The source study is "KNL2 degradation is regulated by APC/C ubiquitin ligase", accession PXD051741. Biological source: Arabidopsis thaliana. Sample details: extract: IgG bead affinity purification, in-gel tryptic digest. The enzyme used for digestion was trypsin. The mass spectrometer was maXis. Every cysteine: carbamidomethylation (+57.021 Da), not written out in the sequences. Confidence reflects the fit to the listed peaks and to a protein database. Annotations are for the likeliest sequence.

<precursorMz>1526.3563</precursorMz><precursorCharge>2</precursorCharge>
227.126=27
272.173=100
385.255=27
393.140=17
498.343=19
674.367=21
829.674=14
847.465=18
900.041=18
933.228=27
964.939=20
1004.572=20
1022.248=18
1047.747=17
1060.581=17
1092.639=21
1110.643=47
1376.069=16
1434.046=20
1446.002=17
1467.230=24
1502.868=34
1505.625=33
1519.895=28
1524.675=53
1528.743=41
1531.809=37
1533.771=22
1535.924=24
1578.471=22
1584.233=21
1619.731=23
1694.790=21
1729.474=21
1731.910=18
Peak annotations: 272.173 [y(2) +PR] | 385.255 [y(3) +I] | 498.343 [y(4) +L] | 847.465 [y(7) +M[Oxidation]TT] | 1060.581 [y(10) +GGV] | 1531.809 [y(15)] | 1731.910 [y(17) +SL] | 1110.643 [b(10)] | 1092.639 [b(10)-H2O] | 1502.868 [b(14)-H2O]
Peptide: VQDLLLLDVTPLSLGLETAGGVM[Oxidation]TTLIPR 90%
Error: +1.4 ppm; From protein: Heat shock 70 kDa protein 1 (HSP70-1, P22953); Measured neutral mass: 3050.698 Da; Order not shown by the fragments: V1-T10, P11-L12, S13-L14, G15-A19, G20-V22, M23-T25, P28-R29